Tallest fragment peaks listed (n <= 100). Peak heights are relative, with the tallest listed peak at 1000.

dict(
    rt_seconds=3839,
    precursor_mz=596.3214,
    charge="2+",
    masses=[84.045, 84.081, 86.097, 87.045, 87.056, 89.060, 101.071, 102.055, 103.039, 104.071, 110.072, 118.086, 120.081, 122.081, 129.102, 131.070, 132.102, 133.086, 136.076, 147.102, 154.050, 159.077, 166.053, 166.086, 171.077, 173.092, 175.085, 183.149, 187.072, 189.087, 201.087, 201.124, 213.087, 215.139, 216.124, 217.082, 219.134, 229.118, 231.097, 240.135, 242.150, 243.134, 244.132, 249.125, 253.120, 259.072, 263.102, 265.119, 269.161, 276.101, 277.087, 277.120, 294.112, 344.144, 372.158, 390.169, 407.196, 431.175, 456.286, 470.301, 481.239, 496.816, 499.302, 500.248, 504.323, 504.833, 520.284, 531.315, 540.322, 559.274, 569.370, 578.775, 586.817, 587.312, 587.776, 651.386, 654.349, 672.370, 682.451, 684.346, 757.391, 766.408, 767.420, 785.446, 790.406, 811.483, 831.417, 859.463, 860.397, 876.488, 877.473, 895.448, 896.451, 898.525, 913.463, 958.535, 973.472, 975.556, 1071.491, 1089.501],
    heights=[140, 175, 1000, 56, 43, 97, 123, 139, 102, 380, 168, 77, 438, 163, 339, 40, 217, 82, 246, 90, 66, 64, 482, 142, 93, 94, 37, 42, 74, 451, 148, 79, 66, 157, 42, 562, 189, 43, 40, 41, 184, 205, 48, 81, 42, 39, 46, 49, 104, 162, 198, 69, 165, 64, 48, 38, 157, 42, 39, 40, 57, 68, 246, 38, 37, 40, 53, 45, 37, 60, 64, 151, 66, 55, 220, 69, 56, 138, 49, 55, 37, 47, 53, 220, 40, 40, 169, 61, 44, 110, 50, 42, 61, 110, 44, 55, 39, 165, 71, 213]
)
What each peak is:
84.045 immonium E-H2O
84.081 immonium K-NH3
86.097 immonium L/I
101.071 immonium Q
102.055 immonium E
166.053 y1
189.087 a2
217.082 b2
276.101 y2-H2O
277.087 y2-NH3
294.112 y2
344.144 int EVD
390.169 y3-NH3
407.196 y3
431.175 b4
470.301 int DKII
520.284 y4
559.274 b5
587.312 parent-H2O^2
654.349 b6-H2O
785.446 b7
859.463 y7-NH3
876.488 y7
898.525 b8
958.535 y8-NH3
975.556 y8
Sequence: SEVDKIILQM[+15.9949]
Probability correct: 90%
Also possible: none
Molecular formula: C51H90N12O18S | Precursor error: +5.5 ppm | Share of listed intensity explained: 40% | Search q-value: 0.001 | From protein: Diacylglycerol kinase alpha (DGKA, P23743) | Residues: 133-142 | Species: Homo sapiens | Measured neutral mass: 1190.628 Da | Order taken from the database: S1-E2

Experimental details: Organism of origin: Homo sapiens. Sample conditions: strain: HMy2.C1R transfected with HLA-B*40:02; material: B lymphoblastoid cells; extract: HLA class I-bound peptides (W6/32 immunoaffinity, acid elution). Measurement was carried out with no protease digestion. Peptides were fragmented with HCD and the spectra were recorded on Q Exactive.